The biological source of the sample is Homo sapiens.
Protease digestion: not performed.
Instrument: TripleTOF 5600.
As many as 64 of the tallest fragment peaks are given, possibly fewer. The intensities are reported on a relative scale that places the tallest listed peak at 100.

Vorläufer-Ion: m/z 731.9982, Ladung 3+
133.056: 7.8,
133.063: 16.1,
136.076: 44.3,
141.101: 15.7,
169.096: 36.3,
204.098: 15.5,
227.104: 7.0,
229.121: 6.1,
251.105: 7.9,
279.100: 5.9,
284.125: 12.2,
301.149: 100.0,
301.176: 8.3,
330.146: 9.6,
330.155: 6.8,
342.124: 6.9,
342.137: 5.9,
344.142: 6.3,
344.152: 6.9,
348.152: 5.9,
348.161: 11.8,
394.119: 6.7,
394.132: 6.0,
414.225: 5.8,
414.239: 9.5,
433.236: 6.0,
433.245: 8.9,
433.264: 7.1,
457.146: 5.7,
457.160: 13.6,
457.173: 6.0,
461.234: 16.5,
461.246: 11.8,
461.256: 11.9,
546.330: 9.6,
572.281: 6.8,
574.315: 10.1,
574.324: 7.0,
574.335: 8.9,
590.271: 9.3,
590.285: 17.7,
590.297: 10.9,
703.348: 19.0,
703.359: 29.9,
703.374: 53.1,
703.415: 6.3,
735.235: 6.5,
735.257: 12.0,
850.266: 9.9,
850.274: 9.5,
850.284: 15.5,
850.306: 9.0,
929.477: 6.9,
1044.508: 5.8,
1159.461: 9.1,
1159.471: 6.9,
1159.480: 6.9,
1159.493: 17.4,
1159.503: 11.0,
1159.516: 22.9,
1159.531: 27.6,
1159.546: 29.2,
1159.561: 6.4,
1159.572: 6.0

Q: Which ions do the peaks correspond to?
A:
ion	m/z
y1+ +N	133.063
y2+ +A	204.098
y3+ +P	301.149
y4+ +I	414.239
b4+	461.234
b5+ +I	574.324
b6+ +E	703.359
b8+ +PE	929.477
b9+ +D	1044.508
b10+ +D	1159.516
y3-NH3+	284.125
a4+	433.245
a5+	546.330
internal-PSY-H2O	330.146
internal-PED	342.124
internal-DVE	344.142
internal-PSY	348.152
internal-DDY	394.119
internal-PEDD	457.160
internal-PSYIE	590.285
internal-PEDDYD	735.257
Imm-Y	136.076

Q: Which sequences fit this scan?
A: IPSYIEPEDDYDDVEIPAN
Confidence: near certain, 99%
Other possibilities: none

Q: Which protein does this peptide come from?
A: SLP adapter and CSK-interacting membrane protein (SCIMP, Q6UWF3), residues 121 to 139.

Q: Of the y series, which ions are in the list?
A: y1, y2, y3 and y4.